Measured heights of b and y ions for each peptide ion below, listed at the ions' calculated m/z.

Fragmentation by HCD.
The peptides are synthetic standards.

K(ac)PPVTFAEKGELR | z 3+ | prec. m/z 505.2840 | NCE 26
268.166   8.0 b2+
288.203   5.0 y2+
301.685   2.0 y5++
474.267   8.0 y4+
475.259   2.0 y8++
525.783   6.0 y9++
575.317   4.0 y10++
602.362   4.0 y5+
613.824   4.0 b11++
623.843   100.0 y11++
672.370   65.0 y12++
712.403   2.0 b6+
731.405   3.0 y6+
783.440   3.0 b7+
802.442   3.0 y7+
912.483   3.0 b8+
949.510   2.0 y8+
1050.558   3.0 y9+

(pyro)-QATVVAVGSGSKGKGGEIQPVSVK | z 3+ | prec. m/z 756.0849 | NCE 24
147.113   2.0 y1+
284.124   4.0 b3+
333.213   3.0 y3+
383.193   37.0 b4+
482.261   34.0 b5+
529.334   5.0 y5+
553.298   30.0 b6+
599.843   2.0 y12++
652.366   9.0 b7+
655.857   2.0 b15++
657.393   2.0 y6+
663.891   1.0 y13++
707.407   1.0 y14++
709.388   2.0 b8+
735.917   6.0 y15++
748.889   1.0 b17++
770.477   2.0 y7+
779.433   11.0 y16++
807.944   89.0 y17++
857.478   46.0 y18++
869.460   3.0 b19++
892.997   100.0 y19++
942.531   46.0 y20++
956.541   2.0 y9+
992.065   2.0 y21++
1013.563   5.0 y10+
1198.679   1.0 y12+

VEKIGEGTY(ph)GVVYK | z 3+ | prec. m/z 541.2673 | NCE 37
147.113   57.0 y1+
229.118   20.0 b2+
310.176   100.0 y2+
409.245   38.0 y3+
455.210   9.0 y7++
470.297   8.0 b4+
483.720   6.0 y8++
508.313   5.0 y4+
527.319   4.0 b5+
565.334   34.0 y5+
656.361   4.0 b6+
697.342   15.0 y12++
713.383   6.0 b7+
761.863   4.0 y13++
808.364   30.0 y6+
814.430   3.0 b8+
909.412   11.0 y7+
966.433   28.0 y8+
1095.476   4.0 y9+
1114.482   8.0 b10+
1152.497   42.0 y10+
1213.550   5.0 b11+
1265.581   15.0 y11+

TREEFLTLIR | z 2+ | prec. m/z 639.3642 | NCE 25
175.119   100.0 y1+
258.156   23.0 b2+
288.203   7.0 y2+
387.199   12.0 b3+
401.287   7.0 y3+
495.766   6.0 b8++
502.335   15.0 y4+
516.241   37.0 b4+
552.308   7.0 b9++
588.840   11.0 y9++
615.419   16.0 y5+
762.487   46.0 y6+
776.394   8.0 b6+
877.441   15.0 b7+
891.530   14.0 y7+
990.525   33.0 b8+
1020.572   55.0 y8+
1103.609   60.0 b9+

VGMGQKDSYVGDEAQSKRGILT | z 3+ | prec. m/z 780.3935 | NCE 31
120.066   28.6 y1+
157.097   28.6 b2+
233.150   28.6 y2+
451.775   14.3 y8++
473.218   28.6 b5+
483.721   28.6 b9++
487.293   71.5 y9++
533.255   14.3 b10++
551.814   100.0 y10++
559.356   28.6 y5+
601.313   14.3 b6+
609.328   14.3 y11++
619.280   42.9 b12++
637.839   57.1 y12++
683.801   42.9 b13++
687.373   28.6 y13++
687.451   28.6 y6+
716.340   28.6 b7+
774.483   71.5 y7+
803.372   42.9 b8+
812.420   57.1 y15++
869.934   71.5 y16++
902.542   71.5 y8+
933.981   100.0 y17++
966.435   100.0 b9+
973.579   57.1 y9+
998.011   14.3 y18++
1026.521   57.1 y19++
1054.016   28.6 b20++
1065.503   42.9 b10+
1102.621   42.9 y10+
1120.552   14.3 y21++
1217.648   28.6 y11+
1237.552   28.6 b12+
1274.670   57.1 y12+
1366.594   14.3 b13+

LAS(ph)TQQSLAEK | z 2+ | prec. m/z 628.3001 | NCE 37
147.113   70.0 y1+
185.128   46.0 b2+
276.155   44.0 y2+
347.193   90.0 y3+
352.127   9.0 b3+
402.217   5.0 y7++
460.277   40.0 y4+
547.309   100.0 y5+
675.367   94.0 y6+
803.426   36.0 y7+
904.473   29.0 y8+
1071.472   5.0 y9+

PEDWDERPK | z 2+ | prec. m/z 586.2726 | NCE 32
147.113   15.0 y1+
227.103   66.0 b2+
244.166   19.0 y2+
342.130   45.0 b3+
400.267   9.0 y3+
473.225   9.0 y7++
529.309   51.0 y4+
537.746   5.0 y8++
643.236   12.0 b5+
644.336   29.0 y5+
830.416   48.0 y6+
928.380   13.0 b7+
945.442   100.0 y7+
1074.485   55.0 y8+

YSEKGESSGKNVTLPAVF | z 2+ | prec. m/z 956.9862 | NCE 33
166.086   13.0 y1+
251.103   14.0 b2+
265.155   56.0 y2+
336.192   6.0 y3+
380.145   9.0 b3+
433.245   100.0 y4+
508.240   9.0 b4+
527.246   3.0 b10++
546.329   10.0 y5+
565.262   10.0 b5+
584.267   10.0 b11++
633.802   8.0 b12++
684.326   10.0 b13++
694.304   20.0 b6+
740.868   14.0 b14++
781.336   10.0 b7+
789.394   6.0 b15++
824.912   14.0 b16++
868.368   7.0 b8+
874.447   6.0 b17++
925.390   5.0 b9+
1053.485   12.0 b10+
1167.528   6.0 b11+
1219.668   2.0 y12+
1266.596   13.0 b12+
1367.644   9.0 b13+
1405.732   2.0 y14+
1480.728   48.0 b14+

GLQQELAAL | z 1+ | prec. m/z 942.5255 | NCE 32
132.102   3.9 y1+
171.113   47.4 b2+
203.139   10.5 y2+
299.171   100.0 b3+
427.230   36.8 b4+
556.273   82.9 b5+
669.357   21.1 b6+
740.394   25.0 b7+
811.431   11.8 b8+

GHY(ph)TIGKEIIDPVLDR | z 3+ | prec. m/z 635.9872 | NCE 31
175.119   13.0 y1+
195.088   17.0 b2+
300.179   9.0 y5++
403.230   5.0 y3+
419.186   4.0 b7++
438.117   7.0 b3+
483.708   30.0 b8++
502.298   3.0 y4+
539.165   6.0 b4+
540.250   26.0 b9++
596.792   5.0 b10++
599.351   100.0 y5+
627.856   3.0 y11++
652.249   10.0 b5+
654.305   15.0 b11++
709.271   10.0 b6+
714.378   32.0 y6+
734.922   1.0 y13++
827.462   28.0 y7+
837.365   6.0 b7+
856.437   10.0 y14++
940.546   12.0 y8+
966.408   3.0 b8+
1069.589   6.0 y9+
1079.492   4.0 b9+

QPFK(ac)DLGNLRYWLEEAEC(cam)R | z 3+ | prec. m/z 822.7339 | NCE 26
335.150   11.0 y2+
373.187   19.0 b3+
464.192   3.0 y3+
535.229   11.0 y4+
664.272   12.0 y5+
706.325   15.0 y10++
762.867   14.0 y11++
793.315   25.0 y6+
819.888   10.0 y12++
848.399   71.0 y13++
904.941   60.0 y14++
906.399   26.0 y7+
962.455   100.0 y15++
1047.507   21.0 y16++
1092.478   8.0 y8+
1121.042   28.0 y17++
1255.541   6.0 y9+